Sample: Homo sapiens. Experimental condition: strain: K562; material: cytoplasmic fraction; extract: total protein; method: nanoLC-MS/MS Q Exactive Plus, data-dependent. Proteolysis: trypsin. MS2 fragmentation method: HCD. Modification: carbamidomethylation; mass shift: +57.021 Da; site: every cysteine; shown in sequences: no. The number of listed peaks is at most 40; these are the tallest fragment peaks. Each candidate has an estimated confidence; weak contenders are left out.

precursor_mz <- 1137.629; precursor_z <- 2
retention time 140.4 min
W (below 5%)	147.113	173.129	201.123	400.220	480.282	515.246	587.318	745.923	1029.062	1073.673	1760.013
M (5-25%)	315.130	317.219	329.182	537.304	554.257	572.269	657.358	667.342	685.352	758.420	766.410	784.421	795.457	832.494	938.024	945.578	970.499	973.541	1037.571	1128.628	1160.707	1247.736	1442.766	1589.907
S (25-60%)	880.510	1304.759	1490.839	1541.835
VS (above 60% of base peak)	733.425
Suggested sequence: SIQADGLVWGSSKLVPVGYGIK
Assignment confidence: near certain
Molecular formula: C105H168N26O30
Backbone bonds with an ion: 18 of 21
Species: Homo sapiens
Residues the ladder does not order: S1-I2, P16-V17, G20-I21
Peak identities:
733.43: y_7
1490.84: y_14
1541.84: b_15
880.51: y_17++
1304.76: y_13
537.30: y_5
685.35: b_7
784.42: b_8
1589.91: y_15
832.49: y_8
317.22: y_3
667.34: b_7-H2O
329.18: b_3
1037.57: y_20++
766.41: b_8-H2O
1128.63: parent-H2O++
554.26: b_6-H2O
945.58: y_9
1442.77: b_14
970.50: b_9
1247.74: y_12
938.02: y_18++
657.36: a_7
572.27: b_6
1160.71: y_11
795.46: y_15++
973.54: y_19++
315.13: internal-QAD
1073.67: y_10
587.32: internal-PVGYGI
1029.06: y_20-NH3++
400.22: b_4
480.28: y_4
745.92: y_14++
147.11: y_1
1760.01: y_17
173.13: a_2
201.12: b_2
515.25: b_5